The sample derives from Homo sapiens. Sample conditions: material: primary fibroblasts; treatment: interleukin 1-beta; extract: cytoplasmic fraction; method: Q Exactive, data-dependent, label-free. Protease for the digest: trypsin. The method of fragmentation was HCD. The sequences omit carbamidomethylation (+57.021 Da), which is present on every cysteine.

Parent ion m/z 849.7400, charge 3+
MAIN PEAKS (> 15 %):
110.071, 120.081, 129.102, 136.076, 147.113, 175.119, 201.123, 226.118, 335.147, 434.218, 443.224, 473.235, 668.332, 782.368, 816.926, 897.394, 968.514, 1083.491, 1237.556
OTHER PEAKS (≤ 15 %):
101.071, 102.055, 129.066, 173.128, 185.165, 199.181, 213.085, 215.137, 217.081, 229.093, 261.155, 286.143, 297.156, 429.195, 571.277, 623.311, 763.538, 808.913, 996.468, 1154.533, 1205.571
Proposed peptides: {"ANKEILDEAYVM[+15.9949]ASVDNPHVCR": "secure, 99%"}
Elemental formula: C107H171N31O37S2
Mass error: +3.5 ppm
Matched intensity: 50%
Bonds covered: 11 of 21
Source protein: Epidermal growth factor receptor (EGFR, P00533)
Protein's organism: Homo sapiens
Neutral mass: 2546.198 Da
Labelled peaks:
102.055	imm. E
110.071	imm. H
136.076	imm. Y
175.119	y1
286.143	y4++
297.156	b3-NH3
335.147	y2
429.195	internal LDEA
434.218	y3
443.224	b4
571.277	y4
668.332	y5
782.368	y6
897.394	y7
996.468	y8
1083.491	y9
1154.533	y10